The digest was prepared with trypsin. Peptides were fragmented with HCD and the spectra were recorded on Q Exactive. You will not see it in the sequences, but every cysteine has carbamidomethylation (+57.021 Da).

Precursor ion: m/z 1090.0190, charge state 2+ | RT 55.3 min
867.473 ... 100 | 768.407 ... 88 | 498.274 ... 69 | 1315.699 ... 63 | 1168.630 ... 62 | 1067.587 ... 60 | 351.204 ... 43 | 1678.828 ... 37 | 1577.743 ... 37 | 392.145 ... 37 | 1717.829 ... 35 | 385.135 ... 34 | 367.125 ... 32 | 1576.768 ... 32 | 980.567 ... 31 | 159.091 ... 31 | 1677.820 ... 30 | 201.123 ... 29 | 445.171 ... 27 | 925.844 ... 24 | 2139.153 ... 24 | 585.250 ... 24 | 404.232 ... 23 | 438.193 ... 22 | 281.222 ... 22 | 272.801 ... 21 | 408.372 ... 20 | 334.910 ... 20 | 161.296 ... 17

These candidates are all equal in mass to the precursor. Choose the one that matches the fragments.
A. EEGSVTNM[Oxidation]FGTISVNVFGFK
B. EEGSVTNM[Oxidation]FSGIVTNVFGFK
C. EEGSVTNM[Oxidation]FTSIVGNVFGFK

C

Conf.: high, 99%
Fragment matches: {"201.123": "int VT", "351.204": "y3", "385.135": "b4-H2O", "498.274": "y4", "585.250": "b6-H2O", "768.407": "y7", "867.473": "y8", "980.567": "y9", "1067.587": "y10", "1168.630": "y11", "1315.699": "y12", "1576.768": "y14", "1677.820": "y15", "1678.828": "y15 iso1"}